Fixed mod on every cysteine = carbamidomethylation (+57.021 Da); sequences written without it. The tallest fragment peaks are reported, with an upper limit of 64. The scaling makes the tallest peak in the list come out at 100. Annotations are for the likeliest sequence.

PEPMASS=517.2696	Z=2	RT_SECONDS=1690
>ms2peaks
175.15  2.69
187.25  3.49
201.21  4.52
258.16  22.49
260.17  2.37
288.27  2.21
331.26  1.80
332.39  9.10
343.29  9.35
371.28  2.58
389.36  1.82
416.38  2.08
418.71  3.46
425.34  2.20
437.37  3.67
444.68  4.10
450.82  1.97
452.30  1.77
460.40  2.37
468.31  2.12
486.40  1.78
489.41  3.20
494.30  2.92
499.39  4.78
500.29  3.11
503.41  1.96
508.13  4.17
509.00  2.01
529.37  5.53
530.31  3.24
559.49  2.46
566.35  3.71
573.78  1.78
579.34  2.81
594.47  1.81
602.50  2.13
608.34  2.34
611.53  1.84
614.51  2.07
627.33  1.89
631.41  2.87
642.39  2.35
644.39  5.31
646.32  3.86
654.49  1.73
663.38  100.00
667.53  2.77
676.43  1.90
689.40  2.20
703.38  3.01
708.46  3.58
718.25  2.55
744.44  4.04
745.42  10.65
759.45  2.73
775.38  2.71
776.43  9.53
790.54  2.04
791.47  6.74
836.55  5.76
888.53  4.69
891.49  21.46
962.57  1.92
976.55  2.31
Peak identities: 175.15 is y1, 258.16 is b3, 332.39 is y5++, 343.29 is a4, 371.28 is b4, 437.37 is y3, 468.31 is b5, 566.35 is y4, 579.34 is b6-H2O, 646.32 is y5-NH3, 663.38 is y5, 759.45 is y6-NH3, 776.43 is y6, 891.49 is y7
Putative peptide: AADIPEYVR, very high
Modified residues: none | Monoisotopic mass: 1032.5240 Da | Explained intensity: 56% | Measured neutral mass: 1032.525 Da | Order not shown by the fragments: Y7-V8

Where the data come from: Sample conditions: run type: fraction series; organism: Candidatus Nanohaloarchaeum antarcticus with Halorubrum lacusprofundi (enrichment co-culture); material: cells (whole cell protein extract); extract: SDS-PAGE gel slice, in-gel trypsin digest; fraction: gel slice below 52 kDa. Digestion protease: trypsin. Instrument for these spectra: Orbitrap Fusion Lumos. Low-resolution MS/MS; allow 0.5 m/z on fragment masses.